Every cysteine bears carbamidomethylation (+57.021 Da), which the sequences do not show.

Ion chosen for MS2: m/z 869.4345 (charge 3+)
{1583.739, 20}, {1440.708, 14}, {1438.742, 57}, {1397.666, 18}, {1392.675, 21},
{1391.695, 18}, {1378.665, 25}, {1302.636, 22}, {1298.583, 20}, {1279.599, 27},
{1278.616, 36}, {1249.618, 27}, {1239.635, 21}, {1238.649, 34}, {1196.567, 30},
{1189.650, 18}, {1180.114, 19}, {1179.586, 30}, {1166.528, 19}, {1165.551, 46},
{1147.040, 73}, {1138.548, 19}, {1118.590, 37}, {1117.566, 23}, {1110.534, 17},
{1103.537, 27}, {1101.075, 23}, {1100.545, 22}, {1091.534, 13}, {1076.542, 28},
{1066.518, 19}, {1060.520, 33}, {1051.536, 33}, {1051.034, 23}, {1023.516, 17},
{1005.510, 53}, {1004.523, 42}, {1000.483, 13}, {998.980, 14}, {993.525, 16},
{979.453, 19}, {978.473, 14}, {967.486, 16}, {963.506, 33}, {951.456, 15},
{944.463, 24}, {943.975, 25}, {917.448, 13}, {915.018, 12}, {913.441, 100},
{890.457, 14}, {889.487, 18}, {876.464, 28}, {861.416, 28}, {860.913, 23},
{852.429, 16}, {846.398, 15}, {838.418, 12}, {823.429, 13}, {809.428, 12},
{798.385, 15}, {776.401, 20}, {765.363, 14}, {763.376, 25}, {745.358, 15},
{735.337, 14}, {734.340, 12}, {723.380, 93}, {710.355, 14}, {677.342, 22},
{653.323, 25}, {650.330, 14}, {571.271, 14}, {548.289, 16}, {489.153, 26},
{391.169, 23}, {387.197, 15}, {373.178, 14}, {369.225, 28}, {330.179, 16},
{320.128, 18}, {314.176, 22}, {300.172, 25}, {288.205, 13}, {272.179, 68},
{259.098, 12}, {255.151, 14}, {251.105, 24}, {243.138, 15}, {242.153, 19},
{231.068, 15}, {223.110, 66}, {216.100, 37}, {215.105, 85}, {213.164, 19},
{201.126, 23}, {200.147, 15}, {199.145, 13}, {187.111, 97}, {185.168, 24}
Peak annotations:
653.323 y5+
913.441 y7+ +PY
1298.583 y10+ +THF
1397.666 y11+ +V
1583.739 y12+ +W
860.913 y13++ +H
917.448 y14++ +L
1103.537 y18++
1147.040 y19++ +S
1196.567 y20++ +V
215.105 b2+ +DV
314.176 b3+ +V
1023.516 b10+
1091.534 b19++
1066.518 y17-NH3++
1138.548 y19-NH3++
1005.510 b10-H2O+
1391.695 b13-H2O+
838.418 b15-H2O++
187.111 a2+
861.416 y13++ isotope
Call: DVVSGSEVLHWVTHFPYPMYSR (confidence 0.90)
Mods: none
Molecular formula: C121H172N30O33S
Matched intensity: 28%
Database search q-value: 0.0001
Protein: StAR-related lipid transfer protein 7, mitochondrial (STARD7, Q9NQZ5)
Species: Homo sapiens
Order taken from the database: D1-V2, G5-V8, T13-F15, P16-Y17, P18-M19, Y20-R22

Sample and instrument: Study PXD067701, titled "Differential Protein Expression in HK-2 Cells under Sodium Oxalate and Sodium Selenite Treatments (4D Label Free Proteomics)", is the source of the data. The biological material was derived from Homo sapiens. Sample details: strain: HK-2; material: cells. Digestion: trypsin. Note that the data were acquired on Q Exactive with HCD fragmentation.